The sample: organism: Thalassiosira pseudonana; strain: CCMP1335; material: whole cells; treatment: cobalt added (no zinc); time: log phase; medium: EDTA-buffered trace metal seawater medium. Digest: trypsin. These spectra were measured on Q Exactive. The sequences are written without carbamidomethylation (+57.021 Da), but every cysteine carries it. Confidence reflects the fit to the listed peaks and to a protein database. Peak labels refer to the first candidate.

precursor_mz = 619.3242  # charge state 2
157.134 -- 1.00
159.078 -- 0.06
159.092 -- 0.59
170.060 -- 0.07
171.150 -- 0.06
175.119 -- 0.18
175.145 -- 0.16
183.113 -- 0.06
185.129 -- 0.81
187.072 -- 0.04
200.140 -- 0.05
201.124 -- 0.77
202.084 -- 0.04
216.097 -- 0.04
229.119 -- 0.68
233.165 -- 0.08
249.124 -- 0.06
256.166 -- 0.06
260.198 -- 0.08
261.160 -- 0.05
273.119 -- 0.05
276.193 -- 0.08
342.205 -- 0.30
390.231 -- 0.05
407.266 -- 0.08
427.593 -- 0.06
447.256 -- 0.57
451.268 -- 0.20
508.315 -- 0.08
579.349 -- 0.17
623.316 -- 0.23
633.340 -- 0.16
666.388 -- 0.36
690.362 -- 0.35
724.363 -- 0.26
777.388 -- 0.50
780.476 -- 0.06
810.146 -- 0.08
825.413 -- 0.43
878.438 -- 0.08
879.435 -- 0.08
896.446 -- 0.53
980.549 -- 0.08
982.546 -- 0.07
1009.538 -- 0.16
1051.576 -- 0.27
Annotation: y1 +R (175.119) | y3 +YL (451.268) | y5 +GD (623.316) | y6 +T (724.363) | y7 +T (825.413) | y8 +A (896.446) | y9 +L (1009.538) | b2 +DL (229.119) | b3 +L (342.205) | y8-H2O (878.438) | a2 (201.124) | y8-H2O 13C (879.435)
Candidate peptides:
* DLLATTGDYLR - 0.99
Mods: none | Calculated monoisotopic mass: 1236.6350 Da | Precursor mass error: -0.9 ppm | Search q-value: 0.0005 | Measured neutral mass: 1236.634 Da | Order not shown by the fragments: D1-L2, G7-D8, Y9-L10
Likely interfering peptide: ALASNISATFLK [z=2] - b2 (185.129) | b3 (256.166) | y2 (260.198) | y3 (407.266) | y4 (508.315) | y5 (579.349) | y6 (666.388) | y9 (980.549) | y10 (1051.576)